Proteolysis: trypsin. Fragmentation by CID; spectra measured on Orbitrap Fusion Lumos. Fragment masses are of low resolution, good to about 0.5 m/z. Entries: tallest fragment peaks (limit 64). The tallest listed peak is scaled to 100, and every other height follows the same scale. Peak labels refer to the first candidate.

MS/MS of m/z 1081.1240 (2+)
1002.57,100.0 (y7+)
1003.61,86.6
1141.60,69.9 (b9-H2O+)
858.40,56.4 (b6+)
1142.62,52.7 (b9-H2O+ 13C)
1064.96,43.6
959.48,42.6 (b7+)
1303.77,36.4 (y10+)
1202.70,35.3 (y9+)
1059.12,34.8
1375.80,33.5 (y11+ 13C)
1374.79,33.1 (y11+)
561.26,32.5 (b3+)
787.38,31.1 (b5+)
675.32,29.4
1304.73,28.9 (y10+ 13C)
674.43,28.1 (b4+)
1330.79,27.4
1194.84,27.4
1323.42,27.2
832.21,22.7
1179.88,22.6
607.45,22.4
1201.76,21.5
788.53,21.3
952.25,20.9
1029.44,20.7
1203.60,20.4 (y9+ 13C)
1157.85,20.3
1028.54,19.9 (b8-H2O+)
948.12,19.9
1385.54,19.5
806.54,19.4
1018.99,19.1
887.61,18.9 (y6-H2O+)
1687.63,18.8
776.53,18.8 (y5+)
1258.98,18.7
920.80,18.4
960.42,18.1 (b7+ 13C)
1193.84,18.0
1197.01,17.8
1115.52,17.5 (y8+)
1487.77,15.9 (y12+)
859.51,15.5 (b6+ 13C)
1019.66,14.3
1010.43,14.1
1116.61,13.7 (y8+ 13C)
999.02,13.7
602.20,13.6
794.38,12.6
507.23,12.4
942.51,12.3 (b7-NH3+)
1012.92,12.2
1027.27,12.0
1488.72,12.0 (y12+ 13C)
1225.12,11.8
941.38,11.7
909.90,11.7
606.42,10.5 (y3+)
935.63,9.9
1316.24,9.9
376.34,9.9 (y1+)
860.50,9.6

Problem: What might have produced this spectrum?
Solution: [+229.1629]-EMALLATSLPEGIMVK[+229.1629] 0.99

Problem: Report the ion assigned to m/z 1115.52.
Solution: The m/z 1115.52 peak is y8+, meaning the last 8 residues (LPEGIMVK), charge 1+.

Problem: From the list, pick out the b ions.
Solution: b3, b4, b5, b6 and b7.